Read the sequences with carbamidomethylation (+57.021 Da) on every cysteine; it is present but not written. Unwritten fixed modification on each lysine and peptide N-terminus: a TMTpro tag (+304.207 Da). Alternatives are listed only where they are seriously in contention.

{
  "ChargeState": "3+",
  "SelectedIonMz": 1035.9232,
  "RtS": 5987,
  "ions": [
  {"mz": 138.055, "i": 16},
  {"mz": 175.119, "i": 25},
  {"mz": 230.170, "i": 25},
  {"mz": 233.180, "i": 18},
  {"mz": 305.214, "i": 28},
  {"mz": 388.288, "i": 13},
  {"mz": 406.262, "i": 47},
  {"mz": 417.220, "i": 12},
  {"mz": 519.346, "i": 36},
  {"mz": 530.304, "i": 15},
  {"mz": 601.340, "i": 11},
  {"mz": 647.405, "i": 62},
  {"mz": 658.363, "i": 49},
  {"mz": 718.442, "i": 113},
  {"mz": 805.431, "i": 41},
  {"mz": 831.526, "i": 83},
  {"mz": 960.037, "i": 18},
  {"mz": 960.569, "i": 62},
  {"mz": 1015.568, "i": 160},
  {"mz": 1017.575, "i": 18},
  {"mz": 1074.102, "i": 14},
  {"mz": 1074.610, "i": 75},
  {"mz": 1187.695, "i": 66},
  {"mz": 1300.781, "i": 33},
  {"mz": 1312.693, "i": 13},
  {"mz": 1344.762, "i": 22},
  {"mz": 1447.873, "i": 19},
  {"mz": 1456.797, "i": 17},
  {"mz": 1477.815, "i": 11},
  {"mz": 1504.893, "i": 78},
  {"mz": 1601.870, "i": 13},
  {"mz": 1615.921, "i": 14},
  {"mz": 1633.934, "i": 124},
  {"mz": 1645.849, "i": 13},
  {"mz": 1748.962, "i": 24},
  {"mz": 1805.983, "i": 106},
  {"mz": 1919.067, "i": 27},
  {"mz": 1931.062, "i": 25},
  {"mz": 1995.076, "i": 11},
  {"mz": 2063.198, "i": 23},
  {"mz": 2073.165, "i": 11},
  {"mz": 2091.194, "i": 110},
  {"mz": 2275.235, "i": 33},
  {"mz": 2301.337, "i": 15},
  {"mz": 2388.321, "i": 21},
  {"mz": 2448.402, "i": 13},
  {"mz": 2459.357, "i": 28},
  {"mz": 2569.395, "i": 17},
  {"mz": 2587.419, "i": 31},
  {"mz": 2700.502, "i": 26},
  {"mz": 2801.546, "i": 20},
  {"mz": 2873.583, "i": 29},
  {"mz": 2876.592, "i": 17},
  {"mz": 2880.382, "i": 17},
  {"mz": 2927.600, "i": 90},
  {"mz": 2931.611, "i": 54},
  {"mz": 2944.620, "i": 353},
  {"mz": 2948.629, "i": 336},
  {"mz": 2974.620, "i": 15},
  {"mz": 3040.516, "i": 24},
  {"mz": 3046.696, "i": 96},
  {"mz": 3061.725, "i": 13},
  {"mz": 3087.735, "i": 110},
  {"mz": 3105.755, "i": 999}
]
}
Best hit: TIQAIENLLGDEGKPLFGALQNR
Reliability: 99%
Monoisotopic mass: 3104.7479 Da | Explained intensity: 66% | Measured neutral mass: 3104.748 Da | Order taken from the database: P15-L16, Q21-N22
Peak assignments: p 3105.755, y9 1015.568, y12 1633.934, b4 718.442, b14 2091.194, y14 1805.983, b5 831.526, y11 1504.893, b7 1074.610, b8 1187.695, b3 647.405, b6 960.569, y6 658.363, b1 406.262, y7 805.431, b2 519.346, y18 2275.235, b9 1300.781, y21 2587.419, y20 2459.357, cleaved tag 305.214, y15 1919.067, y22 2700.502, y1 175.119, y13 1748.962, a14 2063.198, y19 2388.321, y10 1447.873, y15 2+ 960.037, y21-H2O 2569.395, b16 2301.337, y4 530.304, y12-H2O 1615.921, b12 1601.870, b17 2448.402, y3 417.220, b14-H2O 2073.165, y5 601.340

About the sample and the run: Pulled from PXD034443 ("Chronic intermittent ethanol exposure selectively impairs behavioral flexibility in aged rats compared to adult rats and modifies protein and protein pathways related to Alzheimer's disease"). The sample comes from Rattus norvegicus. Sample details: material: hippocampus; time: aged (70 weeks old at start); tmt mix: ethanol gavage and water gavage rats; fraction: 13. For digestion, trypsin was used. Spectra were acquired on Q Exactive HF.